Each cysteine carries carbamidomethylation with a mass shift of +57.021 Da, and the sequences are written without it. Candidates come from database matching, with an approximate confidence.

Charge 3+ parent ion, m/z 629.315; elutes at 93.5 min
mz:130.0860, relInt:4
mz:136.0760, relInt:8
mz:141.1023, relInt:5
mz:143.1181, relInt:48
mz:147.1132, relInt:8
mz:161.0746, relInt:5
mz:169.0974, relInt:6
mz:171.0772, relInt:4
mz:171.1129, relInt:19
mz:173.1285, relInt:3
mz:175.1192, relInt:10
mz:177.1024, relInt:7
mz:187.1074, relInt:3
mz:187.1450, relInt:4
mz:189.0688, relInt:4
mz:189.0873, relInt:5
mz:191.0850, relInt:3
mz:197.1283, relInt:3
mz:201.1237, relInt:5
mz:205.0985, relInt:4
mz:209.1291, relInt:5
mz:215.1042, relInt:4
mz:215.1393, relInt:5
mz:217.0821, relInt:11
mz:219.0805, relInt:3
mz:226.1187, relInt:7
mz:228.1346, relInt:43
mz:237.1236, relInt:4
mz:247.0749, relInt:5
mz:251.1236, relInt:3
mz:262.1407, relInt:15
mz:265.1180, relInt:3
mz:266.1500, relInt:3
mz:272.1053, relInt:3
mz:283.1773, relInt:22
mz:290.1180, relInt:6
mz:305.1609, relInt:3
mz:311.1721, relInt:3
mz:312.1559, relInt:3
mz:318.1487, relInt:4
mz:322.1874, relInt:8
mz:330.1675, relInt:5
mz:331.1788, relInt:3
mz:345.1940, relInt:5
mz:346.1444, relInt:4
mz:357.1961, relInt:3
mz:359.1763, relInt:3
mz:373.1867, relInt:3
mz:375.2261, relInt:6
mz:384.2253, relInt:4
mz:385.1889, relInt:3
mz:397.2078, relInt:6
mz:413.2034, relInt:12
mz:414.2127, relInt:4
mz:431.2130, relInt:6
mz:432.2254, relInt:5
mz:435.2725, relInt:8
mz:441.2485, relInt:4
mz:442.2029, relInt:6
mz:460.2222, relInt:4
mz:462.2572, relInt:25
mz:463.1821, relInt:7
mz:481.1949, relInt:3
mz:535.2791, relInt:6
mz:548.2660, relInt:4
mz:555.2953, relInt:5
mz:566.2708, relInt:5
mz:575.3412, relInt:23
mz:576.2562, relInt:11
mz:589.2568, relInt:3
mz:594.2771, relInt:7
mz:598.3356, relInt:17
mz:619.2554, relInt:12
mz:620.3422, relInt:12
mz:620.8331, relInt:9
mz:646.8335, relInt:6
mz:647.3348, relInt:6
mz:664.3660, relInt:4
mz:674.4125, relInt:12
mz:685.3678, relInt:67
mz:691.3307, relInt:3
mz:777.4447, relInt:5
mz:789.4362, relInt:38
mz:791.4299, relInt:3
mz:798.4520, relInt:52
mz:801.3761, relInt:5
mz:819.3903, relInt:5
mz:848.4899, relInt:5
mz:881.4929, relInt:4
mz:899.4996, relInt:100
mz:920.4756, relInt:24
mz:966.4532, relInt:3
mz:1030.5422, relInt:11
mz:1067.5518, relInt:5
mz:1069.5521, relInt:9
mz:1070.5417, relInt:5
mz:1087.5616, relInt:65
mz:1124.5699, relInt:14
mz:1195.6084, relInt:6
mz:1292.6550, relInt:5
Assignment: TDITYPAGFMDVISIDK 0.99
Chemical formula: C85H132N18O28S; Theoretical neutral mass: 1884.9179 Da; Bond coverage: 15 of 16; Organism: Homo sapiens; Stretches of unproven order: T1-D2
Fragment ions: 130.0860 -> y1-NH3, 136.0760 -> immonium Y, 147.1132 -> y1, 189.0873 -> a2, 217.0821 -> b2, 226.1187 -> int PAG, 262.1407 -> y2, 312.1559 -> b3-H2O, 330.1675 -> b3, 346.1444 -> int MDV, 373.1867 -> int PAGF, 375.2261 -> y3, 413.2034 -> b4-H2O, 431.2130 -> b4, 462.2572 -> y4, 575.3412 -> y5, 594.2771 -> b5, 619.2554 -> int PAGFMD, 646.8335 -> y12++, 647.3348 -> y12++ M+1, 674.4125 -> y6, 691.3307 -> b6, 789.4362 -> y7, 801.3761 -> b8-H2O, 819.3903 -> b8, 920.4756 -> y8, 966.4532 -> b9, 1067.5518 -> y9, 1124.5699 -> y10, 1195.6084 -> y11, 1292.6550 -> y12

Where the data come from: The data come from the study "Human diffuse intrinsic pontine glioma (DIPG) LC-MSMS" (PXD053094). The sample under study is from Homo sapiens. Experimental condition: material: anti-Flag immunoprecipitate from whole-cell lysate; extract: Flag affinity pull-down, SDS-PAGE gel bands. Proteins were proteolysed with trypsin. The spectra come from Q Exactive HF, and fragmentation was by HCD.